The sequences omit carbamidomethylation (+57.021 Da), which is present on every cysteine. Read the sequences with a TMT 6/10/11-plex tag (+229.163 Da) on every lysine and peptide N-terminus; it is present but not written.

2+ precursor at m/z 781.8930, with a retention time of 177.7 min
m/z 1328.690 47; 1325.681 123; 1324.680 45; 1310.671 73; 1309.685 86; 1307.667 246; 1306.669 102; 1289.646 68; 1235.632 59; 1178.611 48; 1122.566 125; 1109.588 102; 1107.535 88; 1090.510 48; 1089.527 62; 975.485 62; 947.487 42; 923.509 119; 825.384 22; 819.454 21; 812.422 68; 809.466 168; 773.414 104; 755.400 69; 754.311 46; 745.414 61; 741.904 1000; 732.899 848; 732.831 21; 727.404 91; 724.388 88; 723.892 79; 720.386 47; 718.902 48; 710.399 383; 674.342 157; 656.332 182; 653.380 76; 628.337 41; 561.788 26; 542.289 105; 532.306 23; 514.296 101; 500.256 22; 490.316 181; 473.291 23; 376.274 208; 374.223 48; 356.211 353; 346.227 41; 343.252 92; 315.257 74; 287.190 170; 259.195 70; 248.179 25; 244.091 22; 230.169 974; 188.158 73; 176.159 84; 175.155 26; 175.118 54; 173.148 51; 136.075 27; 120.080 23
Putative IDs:
1. GS(ph)WNVGYNK - very high
Calculated mass: 1561.7696 Da
Error: +1.2 ppm
Protein's organism: Chlamydomonas reinhardtii
Precursor neutral mass: 1561.771 Da
Order not fixed by the main ion series: none
Explained peaks: 136.075 immonium Y, 230.169 tag ion, 259.195 a1+, 287.190 b1+, 356.211 b2-H3PO4+, 376.274 y1+, 473.291 y2-NH3+, 490.316 y2+, 542.289 b3-H3PO4+, 653.380 y3+, 656.332 b4-H3PO4+, 710.399 y4+, 732.899 parent-H3PO4++, 754.311 b4+, 755.400 b5-H3PO4+, 809.466 y5+, 812.422 b6-H3PO4+, 923.509 y6+, 975.485 b7-H3PO4+, 1089.527 b8-H3PO4+, 1109.588 y7+, 1178.611 y8-H3PO4+

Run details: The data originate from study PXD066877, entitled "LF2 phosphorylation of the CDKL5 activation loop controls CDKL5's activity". This one is from Chlamydomonas reinhardtii. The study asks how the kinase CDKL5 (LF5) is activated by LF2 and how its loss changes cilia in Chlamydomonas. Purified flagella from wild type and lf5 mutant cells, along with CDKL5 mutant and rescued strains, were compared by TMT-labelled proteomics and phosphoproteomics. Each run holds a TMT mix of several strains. Recorded for this sample: method: TMT 6-plex, Q Exactive Plus. Cleavage enzyme: trypsin. The technique used to fragment the peptides was HCD.